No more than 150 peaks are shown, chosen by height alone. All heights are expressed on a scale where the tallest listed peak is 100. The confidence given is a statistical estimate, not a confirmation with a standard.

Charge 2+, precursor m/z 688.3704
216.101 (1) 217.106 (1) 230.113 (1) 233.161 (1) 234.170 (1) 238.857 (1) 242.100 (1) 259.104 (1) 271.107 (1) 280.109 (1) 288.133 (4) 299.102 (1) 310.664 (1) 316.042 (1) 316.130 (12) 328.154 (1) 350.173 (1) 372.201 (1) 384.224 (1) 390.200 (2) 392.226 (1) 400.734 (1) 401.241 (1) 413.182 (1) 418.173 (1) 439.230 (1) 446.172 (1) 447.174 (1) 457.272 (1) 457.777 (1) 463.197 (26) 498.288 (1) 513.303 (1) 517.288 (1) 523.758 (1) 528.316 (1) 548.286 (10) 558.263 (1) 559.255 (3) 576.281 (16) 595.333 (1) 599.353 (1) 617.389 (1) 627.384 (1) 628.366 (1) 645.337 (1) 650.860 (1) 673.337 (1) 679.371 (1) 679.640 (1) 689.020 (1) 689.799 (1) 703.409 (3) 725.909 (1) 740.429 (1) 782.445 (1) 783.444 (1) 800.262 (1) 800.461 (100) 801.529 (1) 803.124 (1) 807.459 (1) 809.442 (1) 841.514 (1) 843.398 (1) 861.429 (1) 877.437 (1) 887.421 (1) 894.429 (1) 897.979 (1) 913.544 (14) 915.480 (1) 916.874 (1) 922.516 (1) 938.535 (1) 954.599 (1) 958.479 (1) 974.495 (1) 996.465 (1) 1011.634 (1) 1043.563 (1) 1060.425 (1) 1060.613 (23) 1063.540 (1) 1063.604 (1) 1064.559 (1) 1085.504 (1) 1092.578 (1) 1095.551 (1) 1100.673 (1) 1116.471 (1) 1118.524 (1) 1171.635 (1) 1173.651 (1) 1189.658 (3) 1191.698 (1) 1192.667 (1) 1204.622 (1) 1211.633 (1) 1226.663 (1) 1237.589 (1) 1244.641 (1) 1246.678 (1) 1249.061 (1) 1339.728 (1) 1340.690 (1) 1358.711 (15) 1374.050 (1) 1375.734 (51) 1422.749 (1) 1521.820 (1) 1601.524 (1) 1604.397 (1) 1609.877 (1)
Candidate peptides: {"WEFIPSK(+86.04)NLR": 0.85}
PTMs: hydroxyisobutyrylation on K7
Precursor mass error: -2.4 ppm
Matched intensity: 84%
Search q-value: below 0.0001
Residues whose order the peaks leave open: S6-K7, N8-R10
Explained peaks: 288.13 -> a2, 316.13 -> b2, 390.20 -> internal EFI, 400.73 -> y6++, 457.27 -> y7++, 463.20 -> b3, 548.29 -> a4, 576.28 -> b4, 595.33 -> y9++, 599.35 -> y4-NH3, 645.34 -> a5, 673.34 -> b5, 679.37 -> prec-H2O++, 703.41 -> y5, 782.45 -> y6-H2O, 800.46 -> y6, 913.54 -> y7, 974.50 -> b7, 1060.61 -> y8, 1171.64 -> y9-H2O, 1189.66 -> y9, 1375.73 -> prec

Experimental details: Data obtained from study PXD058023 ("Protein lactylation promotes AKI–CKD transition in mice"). The sample analysed here came from Mus musculus. The sample: material: kidney. Proteins were digested with trypsin. Run on timsTOF Pro. Peaks come from MaxQuant's processed lists, in which most multiply charged fragments are given as 1+.